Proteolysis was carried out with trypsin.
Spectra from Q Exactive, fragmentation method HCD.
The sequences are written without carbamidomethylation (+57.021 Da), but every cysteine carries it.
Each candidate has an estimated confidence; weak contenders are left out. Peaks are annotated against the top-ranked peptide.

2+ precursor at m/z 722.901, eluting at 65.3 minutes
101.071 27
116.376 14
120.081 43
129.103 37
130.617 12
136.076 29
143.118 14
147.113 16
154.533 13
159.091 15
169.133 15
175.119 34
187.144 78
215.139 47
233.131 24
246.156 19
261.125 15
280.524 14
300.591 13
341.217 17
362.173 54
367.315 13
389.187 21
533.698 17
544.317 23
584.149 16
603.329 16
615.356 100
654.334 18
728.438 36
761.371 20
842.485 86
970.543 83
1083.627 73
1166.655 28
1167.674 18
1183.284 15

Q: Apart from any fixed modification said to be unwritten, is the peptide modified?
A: Yes. Present: oxidation on M3.

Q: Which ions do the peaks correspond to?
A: 175.119 is y1 | 246.156 is y2 | 544.317 is y5 | 615.356 is y6 | 728.438 is y7 | 842.485 is y8 | 970.543 is y9 | 1083.627 is y10 | 215.139 is b2 | 362.173 is b3 | 187.144 is a2 | 233.131 is int IM[Oxidation]-CO | 261.125 is int IM[Oxidation] | 389.187 is int M[Oxidation]LQ | 101.071 is immonium Q

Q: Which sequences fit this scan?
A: TIM[Oxidation]LQNIAANIAR
Certainty: 99%

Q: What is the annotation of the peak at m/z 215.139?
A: The signal at m/z 215.139 is annotated b2: the first 2 residues (TI), charge 1+.